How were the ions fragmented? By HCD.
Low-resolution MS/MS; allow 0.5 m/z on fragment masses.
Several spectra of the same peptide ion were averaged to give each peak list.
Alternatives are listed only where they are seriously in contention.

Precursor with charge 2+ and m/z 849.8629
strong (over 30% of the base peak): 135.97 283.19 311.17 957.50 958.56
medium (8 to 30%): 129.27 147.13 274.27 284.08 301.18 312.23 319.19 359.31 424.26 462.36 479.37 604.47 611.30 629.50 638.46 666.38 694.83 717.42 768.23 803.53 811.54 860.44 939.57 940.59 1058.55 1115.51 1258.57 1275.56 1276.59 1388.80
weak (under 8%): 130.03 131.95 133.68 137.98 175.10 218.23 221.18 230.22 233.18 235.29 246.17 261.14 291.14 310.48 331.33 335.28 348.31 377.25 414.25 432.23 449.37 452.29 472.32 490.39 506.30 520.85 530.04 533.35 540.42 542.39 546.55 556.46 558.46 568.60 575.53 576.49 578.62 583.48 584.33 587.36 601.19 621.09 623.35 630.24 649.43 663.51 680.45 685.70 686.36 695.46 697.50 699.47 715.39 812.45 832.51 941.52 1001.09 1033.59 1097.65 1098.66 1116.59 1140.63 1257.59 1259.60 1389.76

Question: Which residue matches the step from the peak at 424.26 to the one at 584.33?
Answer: Gap: 160.07 | Match: cysteine (C) with carbamidomethylation | Residue mass: 160.03

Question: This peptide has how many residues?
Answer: 15 residues.

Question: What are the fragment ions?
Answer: [(147.13, "y1+ +K"), (335.28, "y3+ +GM"), (449.37, "y4+ +N"), (506.30, "y5+ +G"), (666.38, "y6+ +C(+57.02)"), (803.53, "y7+ +H"), (860.44, "y8+ +G"), (957.50, "y9+ +P"), (479.37, "y9++"), (1058.55, "y10+ +T"), (1115.51, "y11+ +G"), (558.46, "y11++"), (1275.56, "y12+ +C(+57.02)"), (638.46, "y12++"), (1388.80, "y13+ +I"), (694.83, "y13++"), (311.17, "b2+ +YF"), (424.26, "b3+ +I"), (584.33, "b4+ +C(+57.02)"), (1033.59, "b9+"), (129.27, "y1-H2O+"), (261.14, "y2-NH3+"), (432.23, "y4-NH3+"), (1257.59, "y12-H2O+"), (1258.57, "y12-NH3+"), (629.50, "y12-H2O++"), (623.35, "b5-H2O+"), (283.19, "a2+"), (958.56, "y9+ 13C"), (1116.59, "y11+ 13C"), (1259.60, "y12-NH3+ 13C"), (1276.59, "y12+ 13C"), (1389.76, "y13+ 13C")]

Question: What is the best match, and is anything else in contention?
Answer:
- YFIC(+57.02)GTPGHC(+57.02)GNGMK (confidence 99%)

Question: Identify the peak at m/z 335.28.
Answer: m/z 335.28 represents y3+, namely the last 3 residues (GMK), charge 1+.

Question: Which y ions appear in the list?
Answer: y1, y3, y4, y5, y6, y7, y8, y9, y10, y11, y12 and y13.

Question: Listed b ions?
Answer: b2, b3, b4 and b9.